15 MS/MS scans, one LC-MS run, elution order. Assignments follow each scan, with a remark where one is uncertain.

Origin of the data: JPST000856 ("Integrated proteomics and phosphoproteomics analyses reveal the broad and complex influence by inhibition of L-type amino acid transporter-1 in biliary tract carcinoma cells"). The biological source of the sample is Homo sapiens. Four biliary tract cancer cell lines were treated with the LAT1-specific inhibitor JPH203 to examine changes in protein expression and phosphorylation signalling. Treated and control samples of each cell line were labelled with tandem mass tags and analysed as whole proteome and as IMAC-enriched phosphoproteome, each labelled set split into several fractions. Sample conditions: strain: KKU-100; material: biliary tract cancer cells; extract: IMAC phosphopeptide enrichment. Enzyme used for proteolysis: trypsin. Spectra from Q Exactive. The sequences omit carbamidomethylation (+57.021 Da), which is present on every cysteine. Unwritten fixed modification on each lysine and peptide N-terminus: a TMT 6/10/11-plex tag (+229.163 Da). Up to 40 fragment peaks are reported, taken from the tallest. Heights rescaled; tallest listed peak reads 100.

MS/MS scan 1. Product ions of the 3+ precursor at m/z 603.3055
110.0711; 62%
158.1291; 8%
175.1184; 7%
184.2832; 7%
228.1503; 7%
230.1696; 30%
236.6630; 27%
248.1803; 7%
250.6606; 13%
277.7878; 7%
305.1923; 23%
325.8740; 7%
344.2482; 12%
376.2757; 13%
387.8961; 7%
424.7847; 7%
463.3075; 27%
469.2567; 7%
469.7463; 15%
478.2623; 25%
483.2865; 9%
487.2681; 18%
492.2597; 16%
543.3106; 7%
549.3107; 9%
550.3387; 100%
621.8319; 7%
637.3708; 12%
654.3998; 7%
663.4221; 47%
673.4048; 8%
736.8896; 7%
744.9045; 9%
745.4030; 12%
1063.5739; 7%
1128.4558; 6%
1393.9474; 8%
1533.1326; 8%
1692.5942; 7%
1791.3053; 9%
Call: RNHS[+79.9663]M[+15.9949]GHISSK (0.99)
Mods: phosphorylation on S4 and oxidation on M5
Calculated mass: 1806.8966 Da
Matched intensity: 51%
Bonds covered: 6 of 10
Source protein: WD repeat-containing protein 20 (WDR20, Q8TBZ3)
Position in protein: 480-490
Protein's organism: Homo sapiens
Order not shown by the fragments: R1-N2, S4-H7
Ion assignments: y1 at 376.2757; y2 at 463.3075; y3 at 550.3387; y4 at 663.4221; b2^2 at 250.6606; b3 at 637.3708; b2-17 at 483.2865; b7-17 at 1128.4558; immonium H at 110.0711; tag ion at 230.1696

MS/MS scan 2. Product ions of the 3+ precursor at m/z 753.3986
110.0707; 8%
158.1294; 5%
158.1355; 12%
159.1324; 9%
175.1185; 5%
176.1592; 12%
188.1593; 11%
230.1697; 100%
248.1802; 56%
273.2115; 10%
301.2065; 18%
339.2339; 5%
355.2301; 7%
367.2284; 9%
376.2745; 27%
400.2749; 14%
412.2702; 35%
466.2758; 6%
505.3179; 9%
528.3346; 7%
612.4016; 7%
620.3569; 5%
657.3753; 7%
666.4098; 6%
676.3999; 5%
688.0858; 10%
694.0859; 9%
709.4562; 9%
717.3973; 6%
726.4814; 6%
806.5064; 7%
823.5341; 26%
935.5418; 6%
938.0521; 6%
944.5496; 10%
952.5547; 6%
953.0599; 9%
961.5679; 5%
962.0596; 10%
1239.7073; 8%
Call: AVQEKS[+79.9663]SS[+79.9663]PPPRK (0.55) or AVQEKSS[+79.9663]S[+79.9663]PPPRK (0.40) or AVQEKS[+79.9663]S[+79.9663]SPPPRK (0.05)
The fragments leave the site open.
Source protein: Thyroid hormone receptor-associated protein 3 (THRAP3, Q9Y2W1)
Position in protein: 528-540
Protein's organism: Homo sapiens
Ion assignments (top candidate): y1 at 376.2745; y4 at 726.4814; y5 at 823.5341; y5^2 at 412.2702; b1 at 301.2065; b2 at 400.2749; b3 at 528.3346; b4 at 657.3753; y3-17 at 612.4016; y4-17 at 709.4562; y4-17^2 at 355.2301; y5-17 at 806.5064; a1 at 273.2115; tag ion at 230.1697

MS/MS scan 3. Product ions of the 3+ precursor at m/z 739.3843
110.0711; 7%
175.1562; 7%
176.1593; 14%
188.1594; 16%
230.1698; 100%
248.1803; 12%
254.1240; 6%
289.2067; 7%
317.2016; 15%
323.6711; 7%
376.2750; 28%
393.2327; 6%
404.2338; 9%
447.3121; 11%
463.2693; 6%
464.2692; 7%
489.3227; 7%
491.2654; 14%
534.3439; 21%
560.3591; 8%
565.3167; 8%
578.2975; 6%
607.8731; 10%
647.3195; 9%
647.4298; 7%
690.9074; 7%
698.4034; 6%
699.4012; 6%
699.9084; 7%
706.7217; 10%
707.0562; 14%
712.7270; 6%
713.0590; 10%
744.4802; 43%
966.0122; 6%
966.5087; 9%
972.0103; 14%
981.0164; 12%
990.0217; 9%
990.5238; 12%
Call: SSSSS[+79.9663]QESLNRPLSAK (0.85) or SSSSSQES[+79.9663]LNRPLSAK (0.05) or SSSS[+79.9663]SQESLNRPLSAK (0.05)
The fragments leave the site open.
Mods: phosphorylation on S5
Calculated mass: 2215.1251 Da
Matched intensity: 60%
Bonds covered: 10 of 15
Source protein: CLIP-associating protein 1 (CLASP1, Q7Z460)
Position in protein: 555-570
Protein's organism: Homo sapiens
Order not shown by the fragments: S5-E7, S8-R11
Ion assignments (top candidate): y1 at 376.2750; y2 at 447.3121; y3 at 534.3439; y4 at 647.4298; y5 at 744.4802; y9^2 at 607.8731; b1 at 317.2016; b2 at 404.2338; b3 at 491.2654; b4 at 578.2975; b5-98 at 647.3195; a1 at 289.2067; a3 at 463.2693; prec-98^3 at 706.7217; tag ion at 230.1698; prec-98^3 isotope at 707.0562

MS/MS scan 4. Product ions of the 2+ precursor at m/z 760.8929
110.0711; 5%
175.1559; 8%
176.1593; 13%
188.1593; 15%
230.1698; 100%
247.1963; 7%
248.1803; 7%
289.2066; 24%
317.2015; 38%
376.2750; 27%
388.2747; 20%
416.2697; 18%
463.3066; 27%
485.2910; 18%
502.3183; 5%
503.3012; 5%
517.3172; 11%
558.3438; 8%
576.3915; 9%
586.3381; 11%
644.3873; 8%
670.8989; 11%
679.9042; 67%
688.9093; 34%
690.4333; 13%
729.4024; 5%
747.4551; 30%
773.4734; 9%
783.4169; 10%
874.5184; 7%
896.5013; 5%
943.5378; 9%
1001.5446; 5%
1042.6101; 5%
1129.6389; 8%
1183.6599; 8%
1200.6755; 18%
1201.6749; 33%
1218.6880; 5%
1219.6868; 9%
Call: SVST[+79.9663]M[+15.9949]NLSK (0.75) or SVS[+79.9663]TM[+15.9949]NLSK (0.25)
The fragments leave the site open.
Source protein: Ensconsin (MAP7, Q14244)
Position in protein: 181-189
Protein's organism: Homo sapiens
Ion assignments (top candidate): y1 at 376.2750; y2 at 463.3066; y3 at 576.3915; y4 at 690.4333; b1 at 317.2015; b2 at 416.2697; b3 at 503.3012; y5-64 at 773.4734; b3-18 at 485.2910; b4-98 at 586.3381; a1 at 289.2066; a2 at 388.2747; tag ion at 230.1698

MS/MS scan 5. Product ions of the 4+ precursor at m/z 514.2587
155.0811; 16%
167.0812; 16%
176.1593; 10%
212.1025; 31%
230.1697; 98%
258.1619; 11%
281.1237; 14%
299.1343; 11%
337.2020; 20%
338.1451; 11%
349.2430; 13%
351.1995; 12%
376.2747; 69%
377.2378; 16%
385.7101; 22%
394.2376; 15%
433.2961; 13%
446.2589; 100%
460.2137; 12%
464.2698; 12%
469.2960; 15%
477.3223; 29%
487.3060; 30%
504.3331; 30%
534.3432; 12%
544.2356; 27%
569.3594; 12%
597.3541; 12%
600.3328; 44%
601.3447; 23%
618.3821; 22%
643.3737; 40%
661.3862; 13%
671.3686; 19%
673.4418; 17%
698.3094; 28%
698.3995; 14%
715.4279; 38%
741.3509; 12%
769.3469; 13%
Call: FS[+79.9663]PGAPGGSGSQPNQK (0.99)
Mods: phosphorylation on S2
Calculated mass: 2053.0036 Da
Matched intensity: 67%
Bonds covered: 8 of 15
Source protein: Zyxin (ZYX, Q15942)
Position in protein: 280-295
Protein's organism: Homo sapiens
Order not shown by the fragments: P3-G4, P6-Q12
Ion assignments: y1 at 376.2747; y2 at 504.3331; y3 at 618.3821; y4 at 715.4279; b1 at 377.2378; b2 at 544.2356; b4 at 698.3094; b5 at 769.3469; y2-17 at 487.3060; y3-17 at 601.3447; y4-17 at 698.3995; b2-98 at 446.2589; b4-98 at 600.3328; b5-98 at 671.3686; a1 at 349.2430; a5 at 741.3509; PG internal at 155.0811; PN internal at 212.1025; PGGS internal at 299.1343; tag ion at 230.1697

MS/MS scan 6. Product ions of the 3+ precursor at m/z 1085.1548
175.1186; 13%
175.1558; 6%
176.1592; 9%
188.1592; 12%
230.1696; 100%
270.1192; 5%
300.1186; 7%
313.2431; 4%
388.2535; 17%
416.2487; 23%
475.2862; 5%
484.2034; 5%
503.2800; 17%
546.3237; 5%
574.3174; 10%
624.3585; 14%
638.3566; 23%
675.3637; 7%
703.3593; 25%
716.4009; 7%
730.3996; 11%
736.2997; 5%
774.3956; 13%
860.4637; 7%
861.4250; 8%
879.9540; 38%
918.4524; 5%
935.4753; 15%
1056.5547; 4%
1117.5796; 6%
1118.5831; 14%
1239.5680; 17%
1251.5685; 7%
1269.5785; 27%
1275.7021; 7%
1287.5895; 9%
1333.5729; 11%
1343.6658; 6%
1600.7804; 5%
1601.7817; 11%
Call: WSAEASGKPSPSDPGSGTATM[+15.9949]M[+15.9949]NSSS[+79.9663]R (0.20) or WSAEASGKPSPSDPGSGTATM[+15.9949]M[+15.9949]NS[+79.9663]SSR (0.15) or WSAEASGKPSPSDPGS[+79.9663]GTATM[+15.9949]M[+15.9949]NSSSR (0.15) or WSAEASGKPSPSDPGSGTAT[+79.9663]M[+15.9949]M[+15.9949]NSSSR (0.15)
The fragments leave the site open.
Ion assignments (top candidate): y1 at 175.1186; b1 at 416.2487; b2 at 503.2800; b3 at 574.3174; b4 at 703.3593; b5 at 774.3956; b6 at 861.4250; b7 at 918.4524; b8 at 1275.7021; b8^2 at 638.3566; b10^2 at 730.3996; b13^2 at 879.9540; a1 at 388.2535; a2 at 475.2862; a3 at 546.3237; a4 at 675.3637; PSD internal at 300.1186; PSPSD internal at 484.2034; tag ion at 230.1696

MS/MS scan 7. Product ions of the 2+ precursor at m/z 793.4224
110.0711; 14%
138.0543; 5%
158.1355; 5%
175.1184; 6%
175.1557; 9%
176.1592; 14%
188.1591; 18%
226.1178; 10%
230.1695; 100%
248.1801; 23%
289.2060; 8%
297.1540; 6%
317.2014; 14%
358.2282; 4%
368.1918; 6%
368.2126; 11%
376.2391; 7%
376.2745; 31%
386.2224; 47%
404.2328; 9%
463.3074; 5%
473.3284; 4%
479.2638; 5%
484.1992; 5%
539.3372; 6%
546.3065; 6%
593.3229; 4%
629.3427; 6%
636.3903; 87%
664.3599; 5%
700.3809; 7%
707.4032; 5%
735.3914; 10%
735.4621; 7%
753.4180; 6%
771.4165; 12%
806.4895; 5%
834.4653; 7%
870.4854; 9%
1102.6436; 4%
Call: SS[+79.9663]PQAAVPYK (0.99)
Mods: phosphorylation on S2
Calculated mass: 1584.8319 Da
Matched intensity: 61%
Bonds covered: 7 of 9
Source protein: Activity-dependent neuroprotector homeobox protein (ADNP, Q9H2P0)
Position in protein: 607-616
Protein's organism: Homo sapiens
Order not shown by the fragments: P3-A5
Ion assignments: y1 at 376.2745; y2 at 539.3372; y3 at 636.3903; y4 at 735.4621; y5 at 806.4895; y8 at 1102.6436; b1 at 317.2014; b2 at 484.1992; b2-98 at 386.2224; a1 at 289.2060; PQ internal at 226.1178; PQA internal at 297.1540; PQAA internal at 368.1918; tag ion at 230.1695

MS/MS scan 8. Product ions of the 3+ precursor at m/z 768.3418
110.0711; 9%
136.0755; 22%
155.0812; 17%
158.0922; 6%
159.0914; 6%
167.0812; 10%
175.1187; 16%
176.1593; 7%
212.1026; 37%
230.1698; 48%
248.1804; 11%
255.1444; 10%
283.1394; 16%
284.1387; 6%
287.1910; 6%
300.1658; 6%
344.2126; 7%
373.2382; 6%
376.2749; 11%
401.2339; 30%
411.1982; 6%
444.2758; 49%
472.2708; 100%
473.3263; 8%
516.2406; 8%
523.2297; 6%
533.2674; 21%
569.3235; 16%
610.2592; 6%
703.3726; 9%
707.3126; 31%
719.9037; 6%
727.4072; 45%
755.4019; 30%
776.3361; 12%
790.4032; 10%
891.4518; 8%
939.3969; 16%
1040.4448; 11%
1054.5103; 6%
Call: GGGAPWPGGAQTYS[+79.9663]PSSTCR (0.98)
Mods: phosphorylation on S14
Calculated mass: 2302.0041 Da
Matched intensity: 80%
Bonds covered: 10 of 19
Source protein: Protein MTSS 2 (MTSS2, Q765P7)
Position in protein: 287-306
Protein's organism: Homo sapiens
Order not shown by the fragments: P7-S14, S17-C19
Ion assignments: y1 at 175.1187; y4 at 523.2297; y5 at 610.2592; y6 at 707.3126; b1 at 287.1910; b2 at 344.2126; b3 at 401.2339; b4 at 472.2708; b5 at 569.3235; b6 at 755.4019; y1-17 at 158.0922; y7-98 at 776.3361; y8-98 at 939.3969; y9-98 at 1040.4448; a3 at 373.2382; a4 at 444.2758; a6 at 727.4072; PG internal at 155.0812; PGG internal at 212.1026; GGAP internal at 283.1394; PW internal at 284.1387; PGGAQ internal at 411.1982; immonium Y at 136.0755; immonium W at 159.0914; tag ion at 230.1698

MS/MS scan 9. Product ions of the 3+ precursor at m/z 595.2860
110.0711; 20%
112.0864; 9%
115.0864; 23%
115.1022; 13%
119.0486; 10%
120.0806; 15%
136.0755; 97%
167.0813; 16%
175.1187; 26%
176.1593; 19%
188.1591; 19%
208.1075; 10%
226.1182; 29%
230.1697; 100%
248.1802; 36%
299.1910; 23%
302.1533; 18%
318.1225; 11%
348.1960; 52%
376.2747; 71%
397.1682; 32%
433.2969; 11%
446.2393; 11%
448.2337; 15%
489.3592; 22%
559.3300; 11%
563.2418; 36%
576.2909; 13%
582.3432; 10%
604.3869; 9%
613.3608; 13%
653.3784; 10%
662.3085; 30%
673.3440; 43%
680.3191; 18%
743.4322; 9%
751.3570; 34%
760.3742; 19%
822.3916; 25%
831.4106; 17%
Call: S[+79.9663]PSVAAMASPQLCR (0.99)
Mods: phosphorylation on S1
Calculated mass: 1782.8361 Da
Matched intensity: 45%
Bonds covered: 10 of 13
Source protein: Isoform 2 of 3-mercaptopyruvate sulfurtransferase (MPST, P25325-2)
Position in protein: 15-28
Protein's organism: Homo sapiens
Order not shown by the fragments: P2-V4, L12-C13
Ion assignments: y1 at 175.1187; y3 at 448.2337; y4 at 576.2909; y5 at 673.3440; y6 at 760.3742; y7 at 831.4106; b1 at 397.1682; b4 at 680.3191; b5 at 751.3570; b6 at 822.3916; y2-17 at 318.1225; b3-18 at 563.2418; b4-98 at 582.3432; b4-18 at 662.3085; b5-98 at 653.3784; immonium R-17 at 112.0864; tag ion at 230.1697

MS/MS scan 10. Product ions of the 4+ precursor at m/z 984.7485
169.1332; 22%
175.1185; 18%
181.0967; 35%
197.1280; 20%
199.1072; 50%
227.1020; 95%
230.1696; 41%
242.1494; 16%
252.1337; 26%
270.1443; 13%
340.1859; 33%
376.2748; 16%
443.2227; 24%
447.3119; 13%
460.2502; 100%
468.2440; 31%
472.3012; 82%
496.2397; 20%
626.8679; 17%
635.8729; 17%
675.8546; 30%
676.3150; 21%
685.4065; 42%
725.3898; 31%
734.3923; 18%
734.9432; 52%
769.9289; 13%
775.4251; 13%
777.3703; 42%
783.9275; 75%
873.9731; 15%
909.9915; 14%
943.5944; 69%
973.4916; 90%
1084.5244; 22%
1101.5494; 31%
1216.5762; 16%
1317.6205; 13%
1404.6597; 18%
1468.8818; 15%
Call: SSVKT[+79.9663]PETVVPTAPELQASASTDQPVTSEPTSR (0.55) or S[+79.9663]SVKTPETVVPTAPELQASASTDQPVTSEPTSR (0.20) or SS[+79.9663]VKTPETVVPTAPELQASASTDQPVTSEPTSR (0.15)
The fragments leave the site open.
Source protein: Mediator of DNA damage checkpoint protein 1 (MDC1, Q14676)
Position in protein: 1481-1513
Protein's organism: Homo sapiens
Ion assignments (top candidate): y1 at 175.1185; y4 at 460.2502; y7 at 777.3703; y9 at 973.4916; y10 at 1101.5494; y11 at 1216.5762; y12 at 1317.6205; y13 at 1404.6597; b9^2 at 734.3923; b10^2 at 783.9275; y4-17 at 443.2227; y10-17 at 1084.5244; b5-98 at 943.5944; b5-98^2 at 472.3012; b8-98^2 at 635.8729; b8-18^2 at 675.8546; b9-98^2 at 685.4065; b9-18^2 at 725.3898; b10-98 at 1468.8818; b10-98^2 at 734.9432; b12-18^2 at 873.9731; b13-17^2 at 909.9915; VP-28 internal at 169.1332; PT-18 internal at 181.0967; VP internal at 197.1280; PT internal at 199.1072; PE internal at 227.1020; LQ internal at 242.1494; PTA-18 internal at 252.1337; PTA internal at 270.1443; PEL internal at 340.1859; PELQ internal at 468.2440; PTAPE internal at 496.2397; tag ion at 230.1696

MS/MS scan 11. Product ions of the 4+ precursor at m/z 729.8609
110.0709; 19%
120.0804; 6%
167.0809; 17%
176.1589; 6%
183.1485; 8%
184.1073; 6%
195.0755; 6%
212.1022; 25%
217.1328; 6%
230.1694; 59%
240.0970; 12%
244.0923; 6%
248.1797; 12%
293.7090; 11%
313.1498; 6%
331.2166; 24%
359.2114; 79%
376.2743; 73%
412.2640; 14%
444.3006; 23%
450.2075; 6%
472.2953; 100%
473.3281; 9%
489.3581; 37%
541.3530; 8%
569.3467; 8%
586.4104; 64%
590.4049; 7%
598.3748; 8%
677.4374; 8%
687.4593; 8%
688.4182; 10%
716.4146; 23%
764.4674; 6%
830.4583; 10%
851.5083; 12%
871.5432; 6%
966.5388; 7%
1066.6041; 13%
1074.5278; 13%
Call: EIPFNEDPNPNTHS[+79.9663]SGPSTPLK (0.35) or EIPFNEDPNPNTHSS[+79.9663]GPSTPLK (0.30) or EIPFNEDPNPNT[+79.9663]HSSGPSTPLK (0.30)
The fragments leave the site open.
Source protein: C2 domain-containing protein 5 (C2CD5, Q86YS7)
Position in protein: 267-288
Protein's organism: Homo sapiens
Ion assignments (top candidate): y1 at 376.2743; y2 at 489.3581; y3 at 586.4104; y3^2 at 293.7090; y4 at 687.4593; y6 at 871.5432; b1 at 359.2114; b2 at 472.2953; b3 at 569.3467; b4 at 716.4146; b5 at 830.4583; b7 at 1074.5278; a1 at 331.2166; a2 at 444.3006; a3 at 541.3530; a4 at 688.4182; PN-28 internal at 184.1073; PN internal at 212.1022; NE internal at 244.0923; PNT internal at 313.1498; PNTH internal at 450.2075; immonium H at 110.0709; immonium F at 120.0804; tag ion at 230.1694

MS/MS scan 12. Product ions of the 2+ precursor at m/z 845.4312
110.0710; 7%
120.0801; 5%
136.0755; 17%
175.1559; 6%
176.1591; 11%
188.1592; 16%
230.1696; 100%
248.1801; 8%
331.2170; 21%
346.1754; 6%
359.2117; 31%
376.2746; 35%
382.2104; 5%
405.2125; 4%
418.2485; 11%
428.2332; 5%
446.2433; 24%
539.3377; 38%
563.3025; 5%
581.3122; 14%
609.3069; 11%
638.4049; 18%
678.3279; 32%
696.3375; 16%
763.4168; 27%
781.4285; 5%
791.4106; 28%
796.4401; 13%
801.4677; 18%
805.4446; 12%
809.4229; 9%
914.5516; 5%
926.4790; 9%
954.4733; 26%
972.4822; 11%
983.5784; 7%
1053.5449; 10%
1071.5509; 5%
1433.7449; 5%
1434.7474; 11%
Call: ESYS[+79.9663]IYVYK (0.99)
Mods: phosphorylation on S4
Calculated mass: 1688.8468 Da
Matched intensity: 72%
Bonds covered: 8 of 8
Order not shown by the fragments: none
Ion assignments: y1 at 376.2746; y2 at 539.3377; y3 at 638.4049; y4 at 801.4677; y5 at 914.5516; b1 at 359.2117; b2 at 446.2433; b3 at 609.3069; y6-98 at 983.5784; b2-18 at 428.2332; b4-98 at 678.3279; b5-98 at 791.4106; b6-98 at 954.4733; b7-98 at 1053.5449; a1 at 331.2170; a2 at 418.2485; a3 at 581.3122; prec-98^2 at 796.4401; immonium Y at 136.0755; tag ion at 230.1696

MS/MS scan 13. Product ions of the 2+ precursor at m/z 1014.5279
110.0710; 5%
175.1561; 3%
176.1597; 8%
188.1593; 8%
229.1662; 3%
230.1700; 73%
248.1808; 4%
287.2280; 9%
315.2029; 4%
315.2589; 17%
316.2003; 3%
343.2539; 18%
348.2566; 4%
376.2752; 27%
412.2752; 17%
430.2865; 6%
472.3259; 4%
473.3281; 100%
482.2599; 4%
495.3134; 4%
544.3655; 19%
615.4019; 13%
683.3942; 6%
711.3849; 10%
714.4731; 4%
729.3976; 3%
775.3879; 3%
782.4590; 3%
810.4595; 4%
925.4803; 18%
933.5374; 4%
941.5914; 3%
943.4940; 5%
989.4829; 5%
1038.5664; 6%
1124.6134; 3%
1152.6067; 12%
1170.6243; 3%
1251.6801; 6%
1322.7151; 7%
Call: ISM[+15.9949]S[+79.9663]EVDLNVAAPK (0.85) or IS[+79.9663]M[+15.9949]SEVDLNVAAPK (0.15)
The fragments leave the site open.
Mods: oxidation on M3 and phosphorylation on S4
Calculated mass: 2027.0416 Da
Matched intensity: 66%
Bonds covered: 8 of 13
Source protein: Neuroblast differentiation-associated protein AHNAK (AHNAK, Q09666)
Position in protein: 569-582
Protein's organism: Homo sapiens
Order not shown by the fragments: M3-D7, L8-N9
Ion assignments (top candidate): y1 at 376.2752; y2 at 473.3281; y3 at 544.3655; y4 at 615.4019; y5 at 714.4731; y7 at 941.5914; b1 at 343.2539; b2 at 430.2865; b2-18 at 412.2752; b5-98 at 775.3879; b7-98 at 989.4829; a1 at 315.2589; tag ion at 230.1700

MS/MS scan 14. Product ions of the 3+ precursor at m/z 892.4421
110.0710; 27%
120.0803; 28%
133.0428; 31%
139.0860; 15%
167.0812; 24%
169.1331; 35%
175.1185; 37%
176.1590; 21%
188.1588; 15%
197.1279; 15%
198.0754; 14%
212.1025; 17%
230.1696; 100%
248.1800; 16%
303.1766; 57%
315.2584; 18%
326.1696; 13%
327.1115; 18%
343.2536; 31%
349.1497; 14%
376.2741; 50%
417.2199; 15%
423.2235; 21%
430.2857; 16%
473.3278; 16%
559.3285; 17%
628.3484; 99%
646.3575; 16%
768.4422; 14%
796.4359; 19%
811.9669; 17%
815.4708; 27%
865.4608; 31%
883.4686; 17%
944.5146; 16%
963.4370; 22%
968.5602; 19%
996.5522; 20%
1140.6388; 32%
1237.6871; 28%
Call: LSES[+79.9663]PASLPSCPPVETALINQR (0.85) or LSESPAS[+79.9663]LPSCPPVETALINQR (0.05)
The fragments leave the site open.
Mods: phosphorylation on S4
Calculated mass: 2674.3240 Da
Matched intensity: 65%
Bonds covered: 10 of 21
Source protein: Autophagy-related protein 2 homolog A (ATG2A, Q2TAZ0)
Position in protein: 1260-1281
Protein's organism: Homo sapiens
Order not shown by the fragments: S4-C11, P13-V14, T16-I19
Ion assignments (top candidate): y1 at 175.1185; y2 at 303.1766; y3 at 417.2199; y7 at 815.4708; y8 at 944.5146; y10 at 1140.6388; y11 at 1237.6871; b1 at 343.2536; b2 at 430.2857; b3 at 559.3285; b4-98 at 628.3484; b6-98 at 796.4359; b7-98 at 883.4686; b7-18 at 963.4370; b8-98 at 996.5522; a1 at 315.2584; PV-28 internal at 169.1331; PV internal at 197.1279; PVE internal at 326.1696; PPVE internal at 423.2235; immonium C(cam) at 133.0428; tag ion at 230.1696

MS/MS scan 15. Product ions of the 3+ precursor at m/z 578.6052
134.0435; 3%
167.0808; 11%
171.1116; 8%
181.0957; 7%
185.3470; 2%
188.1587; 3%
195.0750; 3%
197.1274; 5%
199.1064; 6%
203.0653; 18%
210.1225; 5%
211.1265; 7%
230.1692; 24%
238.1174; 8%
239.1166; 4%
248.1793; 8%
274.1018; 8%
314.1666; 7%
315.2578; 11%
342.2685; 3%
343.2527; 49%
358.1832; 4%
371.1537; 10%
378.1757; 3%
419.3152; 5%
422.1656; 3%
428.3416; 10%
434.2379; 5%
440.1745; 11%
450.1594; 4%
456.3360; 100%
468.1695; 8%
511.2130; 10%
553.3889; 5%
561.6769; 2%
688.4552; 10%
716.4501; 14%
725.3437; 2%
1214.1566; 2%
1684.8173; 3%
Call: LLPYPTLAS[+79.9663]PAS[+79.9663]D (0.65) or LLPYPT[+79.9663]LAS[+79.9663]PASD (0.15) or LLPYPT[+79.9663]LASPAS[+79.9663]D (0.15)
The fragments leave the site open.
Source protein: TCF3 fusion partner (TFPT, P0C1Z6)
Position in protein: 241-253
Protein's organism: Homo sapiens
Ion assignments (top candidate): y1 at 134.0435; b1 at 343.2527; b2 at 456.3360; b3 at 553.3889; b4 at 716.4501; y2-98 at 203.0653; y3-98 at 274.1018; y4-98 at 371.1537; a1 at 315.2578; a2 at 428.3416; a4 at 688.4552; PT-28 internal at 171.1116; PT-18 internal at 181.0957; PT internal at 199.1064; tag ion at 230.1692